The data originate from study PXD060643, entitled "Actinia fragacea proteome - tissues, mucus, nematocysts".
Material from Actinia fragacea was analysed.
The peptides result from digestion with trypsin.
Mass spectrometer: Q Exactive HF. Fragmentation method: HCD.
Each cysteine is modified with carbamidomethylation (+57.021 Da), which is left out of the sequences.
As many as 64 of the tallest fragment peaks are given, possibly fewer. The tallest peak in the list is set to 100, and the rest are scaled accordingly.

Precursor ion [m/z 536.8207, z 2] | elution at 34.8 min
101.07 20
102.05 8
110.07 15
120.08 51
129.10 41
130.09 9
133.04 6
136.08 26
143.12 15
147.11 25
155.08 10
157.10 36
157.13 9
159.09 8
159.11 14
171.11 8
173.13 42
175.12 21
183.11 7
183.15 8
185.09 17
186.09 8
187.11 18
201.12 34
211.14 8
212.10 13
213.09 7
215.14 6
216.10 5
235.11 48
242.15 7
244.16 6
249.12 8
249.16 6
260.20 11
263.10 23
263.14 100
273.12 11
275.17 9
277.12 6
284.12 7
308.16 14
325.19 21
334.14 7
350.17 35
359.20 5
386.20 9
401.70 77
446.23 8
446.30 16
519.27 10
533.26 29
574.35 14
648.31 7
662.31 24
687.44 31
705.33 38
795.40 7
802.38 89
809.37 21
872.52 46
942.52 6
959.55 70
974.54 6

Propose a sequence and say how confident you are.
ISGQLQSVLK (0.99)

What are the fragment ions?
y9 959.55
y8 872.52
a2 173.13
y1-H2O 129.10
b2 201.12
y6 687.44
y1 147.11
imm(Q) 101.07
y4 446.30
y5 574.35
y2 260.20
SGQ internal 273.12
y1-NH3 130.09
b4 386.20
b2-H2O 183.11
y9-NH3 942.52

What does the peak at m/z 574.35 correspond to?
What appears at m/z 574.35 is y5, namely the last 5 residues (QSVLK), charge 1+.

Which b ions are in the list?
b2 and b4.

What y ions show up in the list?
y1, y2, y4, y5, y6, y8 and y9.